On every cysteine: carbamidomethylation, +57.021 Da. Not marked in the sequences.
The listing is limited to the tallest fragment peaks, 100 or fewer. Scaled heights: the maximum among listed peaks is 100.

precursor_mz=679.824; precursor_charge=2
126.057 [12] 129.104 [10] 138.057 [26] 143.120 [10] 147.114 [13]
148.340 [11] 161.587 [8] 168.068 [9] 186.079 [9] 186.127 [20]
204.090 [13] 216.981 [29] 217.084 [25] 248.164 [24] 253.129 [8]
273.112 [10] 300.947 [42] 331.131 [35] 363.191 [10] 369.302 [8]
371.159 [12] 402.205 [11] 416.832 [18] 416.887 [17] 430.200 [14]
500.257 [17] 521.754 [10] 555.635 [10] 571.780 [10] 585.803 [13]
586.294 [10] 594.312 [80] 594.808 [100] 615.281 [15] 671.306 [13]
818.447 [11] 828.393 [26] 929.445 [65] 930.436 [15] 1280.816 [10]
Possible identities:
- TDNVTNVDHDTK | 99%
Elemental formula: C54H87N17O24
Matched intensity: 36%
Cleavages seen: 9 of 11
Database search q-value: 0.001
Source protein: NADH:ubiquinone reductase (non-electrogenic) (RAK27_12665, A0AAW9KBH1)
Precursor neutral mass: 1357.633 Da
Residues whose order the peaks leave open: T1-D2, N6-V7
Identified fragments: y8 at 929.445; b3 at 331.131; y7 at 828.393; b2 at 217.084; y2 at 248.164; y4 at 500.257; y5 at 615.281; b4 at 430.200; precursor-NH3^2+ at 671.306; y1 at 147.114; a4 at 402.205; y1-H2O at 129.104; y3 at 363.191; y10^2+ at 571.780

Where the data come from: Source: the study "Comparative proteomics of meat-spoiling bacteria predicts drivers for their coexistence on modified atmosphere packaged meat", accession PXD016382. Digested with trypsin. Spectra from Q Exactive HF-X, fragmentation method HCD.